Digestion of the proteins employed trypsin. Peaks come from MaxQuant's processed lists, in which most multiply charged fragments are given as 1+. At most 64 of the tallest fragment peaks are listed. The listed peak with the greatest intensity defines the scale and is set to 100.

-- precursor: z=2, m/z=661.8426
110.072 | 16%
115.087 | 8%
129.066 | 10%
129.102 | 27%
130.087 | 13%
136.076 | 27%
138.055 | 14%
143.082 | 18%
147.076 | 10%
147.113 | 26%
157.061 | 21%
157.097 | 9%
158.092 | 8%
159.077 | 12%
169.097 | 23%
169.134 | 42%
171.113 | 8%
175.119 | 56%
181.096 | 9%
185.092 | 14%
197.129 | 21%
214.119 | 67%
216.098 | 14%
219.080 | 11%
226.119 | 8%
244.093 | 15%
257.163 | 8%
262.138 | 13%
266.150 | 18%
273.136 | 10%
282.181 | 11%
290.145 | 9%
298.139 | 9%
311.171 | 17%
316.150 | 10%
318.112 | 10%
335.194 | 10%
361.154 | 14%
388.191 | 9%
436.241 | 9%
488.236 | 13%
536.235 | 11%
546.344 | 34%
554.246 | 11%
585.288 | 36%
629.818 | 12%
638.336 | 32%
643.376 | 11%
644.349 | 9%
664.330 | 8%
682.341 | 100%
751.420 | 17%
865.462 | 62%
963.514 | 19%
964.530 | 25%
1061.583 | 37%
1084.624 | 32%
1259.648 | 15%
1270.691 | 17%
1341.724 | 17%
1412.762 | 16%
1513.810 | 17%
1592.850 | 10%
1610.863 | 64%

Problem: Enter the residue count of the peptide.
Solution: The peptide is 13 residues long.

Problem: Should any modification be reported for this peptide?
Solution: The answer is no.

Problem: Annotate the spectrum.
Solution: 147.113: y1 +K | 335.194: y3 +ST | 436.241: y4 +T | 638.336: y6 +TT | 751.420: y7 +L | 865.462: y8 +N | 964.530: y9 +V | 1061.583: y10 +P | 129.102: y1-18 | 130.087: y1-17 | 157.061: b2-18 | 244.093: b3-18 | 147.076: a2 | 311.171: internal PVN

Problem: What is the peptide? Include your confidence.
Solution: SSSPVNLTTTSTK, probability 99%

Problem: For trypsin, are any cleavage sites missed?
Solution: No missed cleavages.

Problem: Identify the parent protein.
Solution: Talin-1 (LOC118280010, A0A9R0F135, Spodoptera frugiperda), residues 3529 to 3541 (shared; other genes: 1).

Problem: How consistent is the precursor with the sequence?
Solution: With a calculated m/z of 661.8435, the error comes to -1.4 ppm.